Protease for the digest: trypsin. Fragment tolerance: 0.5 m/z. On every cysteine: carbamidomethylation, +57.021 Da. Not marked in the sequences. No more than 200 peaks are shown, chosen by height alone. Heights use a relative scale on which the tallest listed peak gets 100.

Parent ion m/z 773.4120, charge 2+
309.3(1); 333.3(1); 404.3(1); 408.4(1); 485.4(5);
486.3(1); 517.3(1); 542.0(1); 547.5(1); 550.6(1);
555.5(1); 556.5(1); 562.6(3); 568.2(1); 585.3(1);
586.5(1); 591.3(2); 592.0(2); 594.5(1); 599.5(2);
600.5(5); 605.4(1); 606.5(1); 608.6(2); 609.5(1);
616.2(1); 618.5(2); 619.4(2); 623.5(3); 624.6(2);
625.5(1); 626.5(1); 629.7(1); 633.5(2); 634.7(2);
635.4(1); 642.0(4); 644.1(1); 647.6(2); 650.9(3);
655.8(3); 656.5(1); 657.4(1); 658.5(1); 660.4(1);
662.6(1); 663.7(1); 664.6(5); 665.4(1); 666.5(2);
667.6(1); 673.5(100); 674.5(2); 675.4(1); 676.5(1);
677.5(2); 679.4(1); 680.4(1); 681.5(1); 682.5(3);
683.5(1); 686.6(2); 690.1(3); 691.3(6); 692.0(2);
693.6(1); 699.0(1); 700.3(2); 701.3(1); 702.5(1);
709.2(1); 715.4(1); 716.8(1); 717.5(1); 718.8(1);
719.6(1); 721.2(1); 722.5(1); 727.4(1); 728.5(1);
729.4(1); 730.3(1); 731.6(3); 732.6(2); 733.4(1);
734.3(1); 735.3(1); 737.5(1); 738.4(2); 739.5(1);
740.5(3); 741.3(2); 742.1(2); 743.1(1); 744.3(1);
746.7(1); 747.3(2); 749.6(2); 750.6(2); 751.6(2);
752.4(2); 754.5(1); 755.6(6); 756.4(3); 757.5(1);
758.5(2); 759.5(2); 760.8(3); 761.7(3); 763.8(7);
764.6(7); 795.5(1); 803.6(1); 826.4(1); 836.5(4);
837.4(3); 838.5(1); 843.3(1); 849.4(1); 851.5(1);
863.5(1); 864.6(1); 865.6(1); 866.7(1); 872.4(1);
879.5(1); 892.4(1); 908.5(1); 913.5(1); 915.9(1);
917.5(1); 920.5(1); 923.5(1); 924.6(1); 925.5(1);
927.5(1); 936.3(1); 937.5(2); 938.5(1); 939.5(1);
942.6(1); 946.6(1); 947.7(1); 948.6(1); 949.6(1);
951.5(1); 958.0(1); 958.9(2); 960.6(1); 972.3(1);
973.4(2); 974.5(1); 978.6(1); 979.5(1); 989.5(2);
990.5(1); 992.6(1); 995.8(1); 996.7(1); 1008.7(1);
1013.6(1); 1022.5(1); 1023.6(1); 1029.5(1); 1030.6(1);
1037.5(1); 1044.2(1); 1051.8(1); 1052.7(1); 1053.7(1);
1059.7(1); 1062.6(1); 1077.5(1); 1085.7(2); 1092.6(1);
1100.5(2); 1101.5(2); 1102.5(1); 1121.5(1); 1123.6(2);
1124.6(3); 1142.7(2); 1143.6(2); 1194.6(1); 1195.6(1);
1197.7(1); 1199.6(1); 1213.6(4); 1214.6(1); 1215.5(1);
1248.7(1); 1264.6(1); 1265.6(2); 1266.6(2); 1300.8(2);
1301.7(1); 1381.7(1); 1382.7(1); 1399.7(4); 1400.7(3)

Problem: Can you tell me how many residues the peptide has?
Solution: Residues: 14.

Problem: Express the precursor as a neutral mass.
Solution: In daltons, 1544.809, from (m/z − 1.00728) × 2.

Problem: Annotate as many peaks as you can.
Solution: y12²⁺ 673.5, b6 623.5, b7 +K 751.6, b10 +DYL 1142.7, b11 +A 1213.6, b12 +S 1300.8, b13 +V 1399.7, b10-H2O 1124.6, precursor-H2O²⁺ 764.6, b10 M+1 1143.6, b11 M+1 1214.6, b12 M+1 1301.7, b13 M+1 1400.7

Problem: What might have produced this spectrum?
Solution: LSPPEVKDYLASVQ
Certainty: 99%
Lower-ranked matches: n/a

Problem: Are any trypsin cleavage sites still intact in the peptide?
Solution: 1; cleavage was missed after K7.

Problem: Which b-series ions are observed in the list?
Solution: b6, b7, b10, b11, b12 and b13.

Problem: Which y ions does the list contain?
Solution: y12.

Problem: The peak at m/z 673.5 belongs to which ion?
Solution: m/z 673.5, ion y12²⁺, the last 12 residues (PPEVKDYLASVQ), charge 2+.